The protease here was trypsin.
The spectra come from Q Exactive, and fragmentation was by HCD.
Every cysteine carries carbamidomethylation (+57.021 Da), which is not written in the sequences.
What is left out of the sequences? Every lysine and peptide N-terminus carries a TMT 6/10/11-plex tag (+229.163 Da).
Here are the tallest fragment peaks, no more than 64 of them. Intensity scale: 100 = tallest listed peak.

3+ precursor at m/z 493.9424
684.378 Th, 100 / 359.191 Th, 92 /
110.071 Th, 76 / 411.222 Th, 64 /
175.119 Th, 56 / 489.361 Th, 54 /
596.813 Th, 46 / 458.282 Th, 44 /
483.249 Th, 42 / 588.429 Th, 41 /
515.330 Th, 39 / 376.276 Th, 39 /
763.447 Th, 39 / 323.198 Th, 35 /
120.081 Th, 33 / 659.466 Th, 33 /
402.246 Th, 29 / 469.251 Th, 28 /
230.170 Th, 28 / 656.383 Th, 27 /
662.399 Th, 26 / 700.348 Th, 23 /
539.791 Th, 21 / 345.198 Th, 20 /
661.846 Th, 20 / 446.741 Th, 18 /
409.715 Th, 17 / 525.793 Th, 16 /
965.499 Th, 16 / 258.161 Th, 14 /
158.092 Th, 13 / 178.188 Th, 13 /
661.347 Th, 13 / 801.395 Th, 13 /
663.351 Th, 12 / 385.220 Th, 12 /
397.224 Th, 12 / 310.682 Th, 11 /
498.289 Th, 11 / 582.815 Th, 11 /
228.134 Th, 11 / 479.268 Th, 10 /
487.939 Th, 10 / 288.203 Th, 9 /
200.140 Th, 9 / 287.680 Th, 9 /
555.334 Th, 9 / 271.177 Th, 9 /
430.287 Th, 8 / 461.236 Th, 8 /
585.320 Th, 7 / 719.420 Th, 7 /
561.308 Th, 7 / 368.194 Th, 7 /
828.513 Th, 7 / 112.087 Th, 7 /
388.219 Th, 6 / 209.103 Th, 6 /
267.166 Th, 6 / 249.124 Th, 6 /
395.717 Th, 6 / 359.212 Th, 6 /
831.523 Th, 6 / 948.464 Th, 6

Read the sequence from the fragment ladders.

The 3+ precursor at m/z 493.9424 corresponds to a neutral mass of 1478.805 Da.

y series, C-terminal end first, starting from the mass of water plus a proton (19.018):
y1 175.119: +156.101 = R
y2 288.203: +113.084 = L/I
y3 402.246: +114.043 = N
y4 515.330: +113.084 = L/I
y5 662.399: +147.069 = F
y6 763.447: +101.048 = T
Beyond the last y ion, up to the whole peptide (MH+): 716.37 = a gap of unknown composition

b ladder, read from the N-terminal end, beginning with a proton (1.007):
b1 359.212: +358.205 = E with the terminal +229.16
b? 965.499: +606.287 = a gap of unknown composition

The complement of y 763.447 lies 358.16 from b 359.212: a gap of unknown composition

The steps fix E[gap 358.16]TFLNLR, where a mass stands for residues that they leave open. L = Leu or Ile.

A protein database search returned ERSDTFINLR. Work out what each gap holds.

- RSD: calculated 358.160, observed 358.16
Peptide mass: 1478.804 Da (calculated).

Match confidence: near certain
Peak labels: 175.119 -> y1 | 288.203 -> y2 | 402.246 -> y3 | 515.330 -> y4 | 662.399 -> y5 | 763.447 -> y6 | 561.308 -> y9++ | 359.212 -> b1 | 258.161 -> b2++ | 359.191 -> b4++ | 409.715 -> b5++ | 965.499 -> b6 | 483.249 -> b6++ | 539.791 -> b7++ | 596.813 -> b8++ | 158.092 -> y1-NH3 | 271.177 -> y2-NH3 | 385.220 -> y3-NH3 | 498.289 -> b2-NH3 | 585.320 -> b3-NH3 | 700.348 -> b4-NH3 | 801.395 -> b5-NH3 | 948.464 -> b6-NH3 | 487.939 -> p-H2O+++ | 200.140 -> IN-CO internal | 228.134 -> IN internal | 249.124 -> TF internal | 112.087 -> imm R-NH3 | 120.081 -> imm F | 230.170 -> tag ion
Further peaks fit a co-eluting peptide: DLPEHAVLK/3 at m/z 493.97, with 376.276 -> y1 | 458.282 -> b2 | 489.361 -> y2 | 555.334 -> b3 | 588.429 -> y3 | 659.466 -> y4 | 684.378 -> b4